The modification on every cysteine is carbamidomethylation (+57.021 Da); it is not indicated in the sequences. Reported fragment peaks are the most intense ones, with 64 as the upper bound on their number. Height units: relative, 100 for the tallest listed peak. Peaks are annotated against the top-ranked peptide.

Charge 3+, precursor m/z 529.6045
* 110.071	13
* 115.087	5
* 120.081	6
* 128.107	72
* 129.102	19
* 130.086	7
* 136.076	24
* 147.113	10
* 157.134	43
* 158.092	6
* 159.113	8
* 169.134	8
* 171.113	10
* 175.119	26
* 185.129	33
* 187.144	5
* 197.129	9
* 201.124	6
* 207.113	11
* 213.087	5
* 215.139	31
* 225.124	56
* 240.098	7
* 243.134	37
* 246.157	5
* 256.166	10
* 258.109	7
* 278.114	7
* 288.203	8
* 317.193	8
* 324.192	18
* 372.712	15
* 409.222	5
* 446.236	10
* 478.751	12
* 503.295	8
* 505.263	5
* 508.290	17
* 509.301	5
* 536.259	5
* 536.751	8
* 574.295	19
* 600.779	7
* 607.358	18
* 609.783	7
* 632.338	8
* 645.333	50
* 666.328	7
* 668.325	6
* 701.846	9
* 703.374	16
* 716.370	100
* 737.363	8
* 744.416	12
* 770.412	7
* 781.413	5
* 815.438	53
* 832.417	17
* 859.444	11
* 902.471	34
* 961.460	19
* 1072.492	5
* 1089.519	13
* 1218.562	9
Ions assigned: 129.102 -> y1-H2O | 130.086 -> y1-NH3 | 147.113 -> y1 | 157.134 -> a2 | 185.129 -> b2 | 256.166 -> b3 | 503.295 -> y4 | 536.259 -> y9-H2O++ | 536.751 -> y9-NH3++ | 600.779 -> y10-H2O++ | 609.783 -> y10++ | 632.338 -> y5 | 666.328 -> y11++ | 701.846 -> y12++ | 703.374 -> y6 | 737.363 -> y13++ | 832.417 -> y7 | 961.460 -> y8 | 1072.492 -> y9-NH3 | 1089.519 -> y9 | 1218.562 -> y10
Best hit: LAALEQEEAEAREK
Reliability: 0.99
Formula: C66H111N19O26; Mass error: -1.9 ppm; Explained intensity: 26%; Backbone bonds with an ion: 11 of 13; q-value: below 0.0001; Protein's organism: Homo sapiens; Measured neutral mass: 1585.792 Da; Order not fixed by the main ion series: A11-E13

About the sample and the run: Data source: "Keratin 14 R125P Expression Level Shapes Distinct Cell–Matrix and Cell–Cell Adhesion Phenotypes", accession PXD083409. Taxonomy: Homo sapiens. Experimental condition: material: integrin adhesion complexes from keratinocytes; time: 72 h culture; extract: DTBP-crosslinked integrin adhesion complex isolation, in-gel trypsin digestion. The protein sample was treated with trypsin for digestion. Spectra from Q Exactive HF.